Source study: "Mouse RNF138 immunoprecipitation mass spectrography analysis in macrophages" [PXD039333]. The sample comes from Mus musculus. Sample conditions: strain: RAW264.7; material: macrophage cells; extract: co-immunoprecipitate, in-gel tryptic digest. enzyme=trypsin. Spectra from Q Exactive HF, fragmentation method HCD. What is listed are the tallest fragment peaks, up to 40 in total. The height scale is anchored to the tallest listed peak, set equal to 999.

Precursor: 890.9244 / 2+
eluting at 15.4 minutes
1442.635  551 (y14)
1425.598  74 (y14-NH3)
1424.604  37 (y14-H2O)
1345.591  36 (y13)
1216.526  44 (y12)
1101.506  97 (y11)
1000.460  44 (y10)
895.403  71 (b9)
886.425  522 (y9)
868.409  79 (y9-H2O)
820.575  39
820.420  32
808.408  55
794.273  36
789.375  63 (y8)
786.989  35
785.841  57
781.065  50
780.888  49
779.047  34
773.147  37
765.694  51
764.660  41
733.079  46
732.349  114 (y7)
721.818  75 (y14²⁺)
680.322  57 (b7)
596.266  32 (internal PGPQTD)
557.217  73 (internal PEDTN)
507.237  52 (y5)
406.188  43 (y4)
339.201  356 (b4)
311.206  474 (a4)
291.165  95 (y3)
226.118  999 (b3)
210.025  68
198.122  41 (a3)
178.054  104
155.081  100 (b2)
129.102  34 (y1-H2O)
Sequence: PGALPEDTNPGPQTDSGK (99%)
Precursor error: +3.8 ppm | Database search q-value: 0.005 | Measured neutral mass: 1779.834 Da